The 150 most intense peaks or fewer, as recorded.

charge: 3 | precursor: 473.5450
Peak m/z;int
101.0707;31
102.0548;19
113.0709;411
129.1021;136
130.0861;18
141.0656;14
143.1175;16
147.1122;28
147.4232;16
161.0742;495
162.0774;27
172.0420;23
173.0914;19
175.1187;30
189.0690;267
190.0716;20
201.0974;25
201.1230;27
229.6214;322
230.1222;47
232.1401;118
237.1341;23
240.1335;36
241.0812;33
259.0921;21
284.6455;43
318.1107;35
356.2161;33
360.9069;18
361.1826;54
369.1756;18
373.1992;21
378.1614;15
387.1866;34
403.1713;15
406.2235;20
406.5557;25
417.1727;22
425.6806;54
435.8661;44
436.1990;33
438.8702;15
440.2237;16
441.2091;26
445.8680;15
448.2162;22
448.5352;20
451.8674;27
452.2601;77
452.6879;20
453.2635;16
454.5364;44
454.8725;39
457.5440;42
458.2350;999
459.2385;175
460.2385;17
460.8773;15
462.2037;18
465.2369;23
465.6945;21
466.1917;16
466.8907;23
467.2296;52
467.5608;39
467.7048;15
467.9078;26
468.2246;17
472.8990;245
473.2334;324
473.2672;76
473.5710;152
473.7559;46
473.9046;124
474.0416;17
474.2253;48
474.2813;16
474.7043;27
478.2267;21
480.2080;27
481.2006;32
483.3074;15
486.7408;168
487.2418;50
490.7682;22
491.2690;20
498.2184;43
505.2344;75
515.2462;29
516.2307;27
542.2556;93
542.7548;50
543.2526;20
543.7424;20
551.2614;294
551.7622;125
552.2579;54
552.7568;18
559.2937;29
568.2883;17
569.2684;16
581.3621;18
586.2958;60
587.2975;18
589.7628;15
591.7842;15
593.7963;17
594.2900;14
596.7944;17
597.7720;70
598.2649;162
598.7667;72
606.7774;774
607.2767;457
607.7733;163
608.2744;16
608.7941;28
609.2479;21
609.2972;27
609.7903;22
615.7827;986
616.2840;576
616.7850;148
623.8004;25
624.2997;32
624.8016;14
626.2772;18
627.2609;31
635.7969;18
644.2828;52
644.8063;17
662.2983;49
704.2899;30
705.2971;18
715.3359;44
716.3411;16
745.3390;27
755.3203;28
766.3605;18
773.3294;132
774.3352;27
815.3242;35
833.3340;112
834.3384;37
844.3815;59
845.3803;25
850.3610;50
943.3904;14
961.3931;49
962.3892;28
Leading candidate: GMEEKEEQPEGR (confidence 99%)
Modifications: none | Monoisotopic mass: 1417.6144 Da | Precursor neutral mass: 1417.613 Da | Residues whose order the peaks leave open: none
What each peak is: y4 = 458.24; y10++ = 615.78; y10-H2O++ = 606.78; y10++ isotope = 616.28; a2 = 161.07; y10-H2O++ isotope = 607.28; y4++ = 229.62; y9++ = 551.26; b2 = 189.07; y4 isotope = 459.24; y8++ = 486.74; y10-H2O++ 2nd isotope = 607.77; y10++ 2nd isotope = 616.79; y9++ isotope = 551.76; y2 = 232.14; b7 = 833.33; y9-H2O++ = 542.26; y5 = 586.30; y7 = 844.38; y3 = 361.18; y9-H2O++ isotope = 542.75; y8++ isotope = 487.24; b8 = 961.39; y4++ isotope = 230.12; y6 = 715.34; y11+++ = 454.54; y5-H2O++ = 284.65; y11+++ isotope = 454.87; b7 isotope = 834.34; b3 = 318.11; b7-H2O = 815.32; internal EEK = 387.19; internal EE-H2O = 241.08; b8++ = 481.20; Q immonium = 101.07; b6 = 704.29; y1 = 175.12; internal KEEQ = 515.25; b8 isotope = 962.39; internal EEKE = 516.23; a2 isotope = 162.08; y4-NH3 = 441.21; y7 isotope = 845.38; b7++ = 417.17; internal EE = 259.09; y8-NH3++ = 478.23; b2 isotope = 190.07; y9-H2O++ 2nd isotope = 543.25; E immonium = 102.05; internal EEK-H2O = 369.18; y5 isotope = 587.30; b6 isotope = 705.30; y5-H2O = 568.29; y4 2nd isotope = 460.24; y6 isotope = 716.34; y5-NH3 = 569.27; y4-H2O = 440.22; y10-H2O++ 3rd isotope = 608.27; b8-H2O = 943.39

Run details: The sample: run type: standard. MS2 fragmentation method: HCD. No biological sample was used; the peptides were synthesised.